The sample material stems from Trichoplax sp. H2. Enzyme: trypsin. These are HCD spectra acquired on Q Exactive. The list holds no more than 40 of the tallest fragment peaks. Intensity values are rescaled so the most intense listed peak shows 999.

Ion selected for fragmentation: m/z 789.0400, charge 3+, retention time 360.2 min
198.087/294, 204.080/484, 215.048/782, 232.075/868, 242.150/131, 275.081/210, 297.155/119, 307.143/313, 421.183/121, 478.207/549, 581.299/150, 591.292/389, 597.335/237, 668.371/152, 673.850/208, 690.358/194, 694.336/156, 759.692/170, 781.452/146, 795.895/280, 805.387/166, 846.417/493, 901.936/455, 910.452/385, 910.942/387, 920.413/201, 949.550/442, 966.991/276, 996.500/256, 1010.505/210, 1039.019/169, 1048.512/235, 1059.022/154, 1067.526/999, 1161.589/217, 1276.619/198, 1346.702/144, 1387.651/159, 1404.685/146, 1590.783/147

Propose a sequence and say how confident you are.
AC(cam)GGSIQTSVQDLKDDVLGNC(cam)K
Match probability: 0.99

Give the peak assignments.
307.143 is y2 | 421.183 is y3 | 478.207 is y4 | 591.292 is y5 | 690.358 is y6 | 805.387 is y7 | 920.413 is y8 | 1048.512 is y9 | 1161.589 is y10 | 581.299 is y10^2 | 1276.619 is y11 | 1404.685 is y12 | 1590.783 is y14 | 795.895 is y14^2 | 846.417 is y15^2 | 910.452 is y16^2 | 966.991 is y17^2 | 1010.505 is y18^2 | 1039.019 is y19^2 | 1067.526 is y20^2 | 232.075 is b2 | 1387.651 is y12-NH3 | 694.336 is y12-NH3^2 | 901.936 is y16-NH3^2 | 204.080 is a2 | 242.150 is internal IQ | 275.081 is internal NC(cam)

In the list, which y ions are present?
y2, y3, y4, y5, y6, y7, y8, y9, y10, y11, y12, y14, y15, y16, y17, y18, y19 and y20.

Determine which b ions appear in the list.
b2.

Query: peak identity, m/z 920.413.
The ion y8 gives the peak at m/z 920.413; it corresponds to the last 8 residues (DDVLGNCK), charge 1+.